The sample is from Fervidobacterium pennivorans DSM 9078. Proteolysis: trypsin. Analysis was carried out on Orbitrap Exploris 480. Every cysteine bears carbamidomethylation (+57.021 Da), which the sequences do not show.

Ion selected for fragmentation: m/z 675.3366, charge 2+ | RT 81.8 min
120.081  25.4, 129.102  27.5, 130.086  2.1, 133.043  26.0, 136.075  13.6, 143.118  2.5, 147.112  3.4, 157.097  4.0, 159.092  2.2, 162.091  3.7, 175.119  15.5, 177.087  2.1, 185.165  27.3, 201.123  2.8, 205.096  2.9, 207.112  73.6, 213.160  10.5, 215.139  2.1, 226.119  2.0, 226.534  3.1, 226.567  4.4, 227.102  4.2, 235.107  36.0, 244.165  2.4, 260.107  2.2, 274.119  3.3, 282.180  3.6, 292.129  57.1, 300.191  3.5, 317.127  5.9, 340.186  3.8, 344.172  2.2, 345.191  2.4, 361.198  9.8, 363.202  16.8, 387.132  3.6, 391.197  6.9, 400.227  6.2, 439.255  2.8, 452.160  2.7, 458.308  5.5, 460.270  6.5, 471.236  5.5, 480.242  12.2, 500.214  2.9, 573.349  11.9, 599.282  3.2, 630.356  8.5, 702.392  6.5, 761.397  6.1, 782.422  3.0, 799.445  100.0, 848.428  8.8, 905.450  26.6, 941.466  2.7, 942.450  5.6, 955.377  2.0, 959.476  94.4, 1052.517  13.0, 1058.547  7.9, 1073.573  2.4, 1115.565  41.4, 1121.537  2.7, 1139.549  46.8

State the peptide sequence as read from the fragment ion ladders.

The precursor m/z of 675.3366 at charge 2+ translates to a neutral mass of 1348.659 Da.

Series: y; read from: C-terminus; start: water plus a proton (19.018):
y1 175.119: +156.101 = R
y2 361.198: +186.079 = W
y3 460.270: +99.072 = V
y4 573.349: +113.079 = L/I
y5 702.392: +129.043 = E
y6 799.445: +97.053 = P
y7 959.476: +160.031 = C(+57.02)
y8 1058.547: +99.071 = V
y9 1115.565: +57.018 = G
Last y ion to MH+: 234.10 = a gap that may be A + Y, or F + S, or H + P (this step gives no order)

From the N-terminus, the b series, with one proton (1.007) as its origin:
b2 235.107: +234.100 = a gap that may be A + Y, or F + S, or H + P (this step gives no order)
b3 292.129: +57.022 = G
b4 391.197: +99.068 = V

Reading, N- to C-terminus: [234.100]GVCPELVWR (unresolved stretches are given as masses). Each L may be isoleucine.

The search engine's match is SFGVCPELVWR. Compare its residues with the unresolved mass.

- SF: calculated 234.100, observed 234.100
The peptide's calculated mass is 1348.660 Da.

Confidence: 99%
Matched peaks:
m/z 120.081: immonium F
m/z 129.102: int(GV-28)
m/z 133.043: immonium C(cam)
m/z 157.097: int(GV)
m/z 159.092: immonium W
m/z 175.119: y1
m/z 185.165: int(LV-28)
m/z 205.096: int(FG)
m/z 207.112: a2
m/z 213.160: int(LV)
m/z 227.102: int(PE)
m/z 235.107: b2
m/z 260.107: int(VC)
m/z 274.119: b3-18
m/z 292.129: b3
m/z 317.127: int(GVC)
m/z 340.186: int(PEL)
m/z 344.172: y2-17
m/z 361.198: y2
m/z 363.202: a4
m/z 387.132: int(CPE)
m/z 391.197: b4
m/z 400.227: y6^2
m/z 439.255: int(PELV)
m/z 460.270: y3
m/z 471.236: y7-18^2
m/z 480.242: y7^2
m/z 500.214: int(CPEL)
m/z 573.349: y4
m/z 702.392: y5
m/z 782.422: y6-17
m/z 799.445: y6
m/z 941.466: y7-18
m/z 942.450: y7-17
m/z 959.476: y7
m/z 1058.547: y8
m/z 1115.565: y9